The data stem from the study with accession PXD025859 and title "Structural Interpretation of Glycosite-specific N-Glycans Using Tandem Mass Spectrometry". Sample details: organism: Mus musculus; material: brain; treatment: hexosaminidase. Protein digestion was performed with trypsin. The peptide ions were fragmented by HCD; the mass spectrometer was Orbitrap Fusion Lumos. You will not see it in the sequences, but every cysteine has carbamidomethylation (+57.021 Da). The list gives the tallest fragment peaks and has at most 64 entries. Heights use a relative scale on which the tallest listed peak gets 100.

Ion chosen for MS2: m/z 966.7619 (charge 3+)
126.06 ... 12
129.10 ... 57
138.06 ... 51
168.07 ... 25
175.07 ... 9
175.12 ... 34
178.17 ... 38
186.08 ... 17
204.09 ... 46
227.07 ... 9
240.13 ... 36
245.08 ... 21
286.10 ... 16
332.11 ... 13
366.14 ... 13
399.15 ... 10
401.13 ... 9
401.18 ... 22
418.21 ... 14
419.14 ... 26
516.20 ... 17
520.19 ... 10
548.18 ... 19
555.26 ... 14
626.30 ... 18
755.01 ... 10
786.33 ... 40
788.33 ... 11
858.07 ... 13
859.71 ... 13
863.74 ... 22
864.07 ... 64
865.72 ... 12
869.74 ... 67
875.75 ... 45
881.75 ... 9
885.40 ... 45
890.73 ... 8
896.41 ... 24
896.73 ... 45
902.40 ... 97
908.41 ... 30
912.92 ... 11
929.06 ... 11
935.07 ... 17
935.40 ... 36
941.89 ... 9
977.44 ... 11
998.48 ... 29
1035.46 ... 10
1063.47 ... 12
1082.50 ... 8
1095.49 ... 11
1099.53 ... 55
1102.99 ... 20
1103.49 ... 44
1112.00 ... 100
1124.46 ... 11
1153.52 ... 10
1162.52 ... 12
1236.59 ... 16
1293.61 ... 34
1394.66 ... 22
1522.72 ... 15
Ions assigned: 175.07: b2; 175.12: y1; 227.07: int(ED-H2O); 245.08: int(ED); 286.10: b3-H2O; 332.11: int(SED); 399.15: int(PGDE); 401.13: b4-H2O; 401.18: y3-NH3; 418.21: y3; 419.14: b4; 520.19: a5; 548.18: b5; 555.26: y4; 626.30: y5; 786.33: y6; 885.40: y7; 912.92: y16^2; 941.89: b18-H2O^2; 977.44: y17^2; 998.48: y8; 1063.47: y19^2; 1082.50: y9-NH3; 1099.53: y9; 1102.99: y20-H2O^2; 1103.49: y20-NH3^2; 1112.00: y20^2; 1236.59: y10; 1293.61: y11; 1394.66: y12; 1522.72: y13
Best hit: SSEDEKPGDESSQQTGHTIVCAHQDR
Confidence in the match: 99%
Alternative assignments: n/a
Theoretical neutral mass: 2897.2482 Da
Share of listed intensity explained: 44%
Bond coverage: 19 of 25
Protein: Acyl-CoA-binding domain-containing protein 5 (Acbd5, Q5XG73)
Species: Mus musculus